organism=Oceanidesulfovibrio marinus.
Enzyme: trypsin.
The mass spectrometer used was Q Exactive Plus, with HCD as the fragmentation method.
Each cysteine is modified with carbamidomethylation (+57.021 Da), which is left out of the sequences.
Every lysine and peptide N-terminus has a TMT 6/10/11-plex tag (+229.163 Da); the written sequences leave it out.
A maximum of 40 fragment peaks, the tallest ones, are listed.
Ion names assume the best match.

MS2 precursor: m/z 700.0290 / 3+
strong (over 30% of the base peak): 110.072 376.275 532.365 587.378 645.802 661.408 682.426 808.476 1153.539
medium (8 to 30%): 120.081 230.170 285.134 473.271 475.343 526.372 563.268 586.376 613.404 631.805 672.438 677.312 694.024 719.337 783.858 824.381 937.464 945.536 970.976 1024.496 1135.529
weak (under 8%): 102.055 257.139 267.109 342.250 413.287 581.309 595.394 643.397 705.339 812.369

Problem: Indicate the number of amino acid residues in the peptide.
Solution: It contains 14 residues.

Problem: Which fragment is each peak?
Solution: 376.275 (y1 +K) | 475.343 (y2 +V) | 532.365 (y3 +G) | 661.408 (y4 +E) | 808.476 (y5 +F) | 945.536 (y6 +H) | 473.271 (y6++) | 581.309 (y8++ +SE) | 563.268 (b3 +SMD) | 677.312 (b4 +N) | 824.381 (b5 +F) | 937.464 (b6 +L) | 1024.496 (b7 +S) | 1153.539 (b8 +E) | 645.802 (b9++ +H) | 719.337 (b10++ +F) | 783.858 (b11++ +E) | 812.369 (b12++ +G) | 643.397 (y4-H2O) | 1135.529 (b8-H2O) | 694.024 (parent-H2O+++) | 257.139 (internal HF-CO) | 267.109 (internal EH) | 285.134 (internal HF) | 102.055 (immonium E) | 110.072 (immonium H) | 120.081 (immonium F) | 230.170 (intact tag)

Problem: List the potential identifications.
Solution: SMDNFLSEHFEGVK (99%)

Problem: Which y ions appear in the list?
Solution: y1, y2, y3, y4, y5, y6 and y8.

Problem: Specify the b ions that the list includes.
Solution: b3, b4, b5, b6, b7, b8, b9, b10, b11 and b12.